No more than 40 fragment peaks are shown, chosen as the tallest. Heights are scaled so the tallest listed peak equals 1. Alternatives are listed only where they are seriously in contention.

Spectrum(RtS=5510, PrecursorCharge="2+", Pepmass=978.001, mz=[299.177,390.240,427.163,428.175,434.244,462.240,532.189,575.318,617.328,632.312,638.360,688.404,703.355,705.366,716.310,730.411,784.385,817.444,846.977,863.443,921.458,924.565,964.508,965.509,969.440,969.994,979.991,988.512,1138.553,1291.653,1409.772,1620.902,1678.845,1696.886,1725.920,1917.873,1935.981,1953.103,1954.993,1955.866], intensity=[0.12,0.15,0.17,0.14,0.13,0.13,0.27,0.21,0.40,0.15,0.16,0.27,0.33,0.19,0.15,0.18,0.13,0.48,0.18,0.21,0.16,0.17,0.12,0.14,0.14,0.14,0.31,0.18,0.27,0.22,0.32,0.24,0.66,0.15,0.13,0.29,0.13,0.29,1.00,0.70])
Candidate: IYLGQLEC[Propionamide]FSLGNLDAK
ID confidence: near certain
Not ruled out: nothing close
Share of listed intensity explained: 41% | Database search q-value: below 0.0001 | Source protein: GDP-mannose 4,6 dehydratase (GMDS, O60547) | Protein positions: 230-246 | Protein's organism: Homo sapiens | Measured neutral mass: 1953.987 Da | Order taken from the database: G4-Q5, G12-K17
Peaks accounted for: y6 617.328 | y7 730.411 | y9 964.508 | y15 1678.845 | y16^2+ 921.458 | b3 390.240 | b5 575.318 | b6 688.404 | b7 817.444 | b9 1138.553 | precursor 1954.993 | y9 iso1 965.509

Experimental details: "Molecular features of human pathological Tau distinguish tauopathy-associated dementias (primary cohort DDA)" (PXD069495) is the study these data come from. Organism(s): Homo sapiens. Experimental condition: material: cerebral cortex; clinical group: chronic traumatic encephalopathy; extract: sarkosyl-insoluble fraction. Proteolysis was carried out with trypsin. Instrument | timsTOF Pro.